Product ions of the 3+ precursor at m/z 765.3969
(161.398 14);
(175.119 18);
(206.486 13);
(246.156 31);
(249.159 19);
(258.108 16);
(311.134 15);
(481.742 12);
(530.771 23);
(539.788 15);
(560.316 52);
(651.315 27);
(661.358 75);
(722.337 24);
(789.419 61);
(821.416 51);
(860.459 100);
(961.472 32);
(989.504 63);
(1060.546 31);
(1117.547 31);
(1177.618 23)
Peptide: DALDHVAVGTVVQEAQTSNIAR - 99%
Molecular formula: C96H160N30O35
Mass error: +1.1 ppm
Fragment matches: y1 = 175.119 | y2 = 246.156 | y5 = 560.316 | y6 = 661.358 | y7 = 789.419 | y8 = 860.459 | y9 = 989.504 | y10 = 1117.547 | b6 = 651.315 | b7 = 722.337 | b8 = 821.416 | b11(2+) = 539.788 | b12 = 1177.618 | b21(2+) = 1060.546 | b10-H2O = 961.472 | b11-H2O(2+) = 530.771 | int. QE = 258.108

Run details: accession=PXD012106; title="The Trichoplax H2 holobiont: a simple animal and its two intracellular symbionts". Derived from Trichoplax sp. H2. Recorded for this sample: material: whole animals. Proteolysis was carried out with trypsin. Tandem mass spectra were obtained on Q Exactive by means of HCD fragmentation.